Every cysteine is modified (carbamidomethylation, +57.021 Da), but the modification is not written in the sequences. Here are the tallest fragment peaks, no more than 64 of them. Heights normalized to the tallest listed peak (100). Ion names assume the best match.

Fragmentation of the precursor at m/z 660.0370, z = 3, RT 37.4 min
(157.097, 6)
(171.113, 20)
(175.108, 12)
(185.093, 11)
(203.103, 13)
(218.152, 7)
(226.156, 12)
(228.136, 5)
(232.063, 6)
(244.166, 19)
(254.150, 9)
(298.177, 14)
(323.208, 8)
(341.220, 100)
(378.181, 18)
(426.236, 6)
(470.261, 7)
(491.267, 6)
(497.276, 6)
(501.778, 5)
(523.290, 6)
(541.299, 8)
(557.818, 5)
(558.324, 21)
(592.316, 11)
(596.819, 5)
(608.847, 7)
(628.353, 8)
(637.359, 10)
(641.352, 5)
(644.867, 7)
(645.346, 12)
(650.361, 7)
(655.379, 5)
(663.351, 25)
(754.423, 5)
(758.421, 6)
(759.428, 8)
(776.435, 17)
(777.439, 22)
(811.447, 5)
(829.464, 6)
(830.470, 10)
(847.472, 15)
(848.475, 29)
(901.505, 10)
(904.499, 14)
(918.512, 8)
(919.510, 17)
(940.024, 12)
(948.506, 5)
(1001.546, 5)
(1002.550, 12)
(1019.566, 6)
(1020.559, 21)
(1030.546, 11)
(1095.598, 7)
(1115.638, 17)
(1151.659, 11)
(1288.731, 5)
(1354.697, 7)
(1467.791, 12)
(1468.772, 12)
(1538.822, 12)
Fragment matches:
b2+ 171.113
y2-H2O+ 226.156
y2+ 244.166
y3-H2O+ 323.208
y3+ 341.220
y16++ 904.499
Leading candidate: GLHERDAYEGLLAVIPPK (55%)

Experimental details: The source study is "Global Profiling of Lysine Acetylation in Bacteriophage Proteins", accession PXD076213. The digest was prepared with trypsin. These are HCD spectra acquired on Q Exactive HF.